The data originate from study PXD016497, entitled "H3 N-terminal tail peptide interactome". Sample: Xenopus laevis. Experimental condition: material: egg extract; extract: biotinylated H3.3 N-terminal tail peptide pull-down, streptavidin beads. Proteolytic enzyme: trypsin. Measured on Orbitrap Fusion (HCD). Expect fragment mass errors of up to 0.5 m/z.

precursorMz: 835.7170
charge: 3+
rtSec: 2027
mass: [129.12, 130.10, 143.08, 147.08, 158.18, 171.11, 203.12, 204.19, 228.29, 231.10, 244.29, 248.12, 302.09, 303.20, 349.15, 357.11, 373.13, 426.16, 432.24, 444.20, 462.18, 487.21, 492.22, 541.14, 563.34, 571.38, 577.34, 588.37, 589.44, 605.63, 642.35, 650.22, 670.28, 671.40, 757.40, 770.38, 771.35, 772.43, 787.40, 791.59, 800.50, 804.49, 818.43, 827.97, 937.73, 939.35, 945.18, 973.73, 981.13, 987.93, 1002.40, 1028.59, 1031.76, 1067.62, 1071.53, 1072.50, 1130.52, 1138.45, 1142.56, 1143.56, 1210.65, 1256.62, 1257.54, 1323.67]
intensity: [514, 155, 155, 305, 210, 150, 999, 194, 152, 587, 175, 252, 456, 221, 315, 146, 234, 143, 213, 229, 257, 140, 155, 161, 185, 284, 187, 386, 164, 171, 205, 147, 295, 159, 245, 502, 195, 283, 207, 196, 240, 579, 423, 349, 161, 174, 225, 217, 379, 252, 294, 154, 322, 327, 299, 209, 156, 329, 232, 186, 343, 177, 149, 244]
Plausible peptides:
- MVAAATSNLCESANASVQGHASEEK, very strong
Monoisotopic mass: 2504.1272 Da
Precursor mass error: +0.8 ppm
Matched intensity: 40%
Backbone bonds with an ion: 14 of 24
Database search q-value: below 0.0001
Neutral mass: 2504.129 Da
Assigned peaks: 147.08: y1 +K; 492.22: y4 +SEE; 563.34: y5 +A; 757.40: y7 +GH; 1071.53: y10 +SVQ; 1142.56: y11 +A; 1256.62: y12 +N; 772.43: y15 2+ +ESA; 937.73: y18 2+ +NLC; 981.13: y19 2+ +S; 1031.76: y20 2+ +T; 1138.45: y23 2+ +AAA; 231.10: b2 +MV; 302.09: b3 +A; 373.13: b4 +A; 444.20: b5 +A; 129.12: y1-H2O; 426.16: b5-H2O; 203.12: a2; 1072.50: y10 13C; 1143.56: y11 13C; 1257.54: y12 13C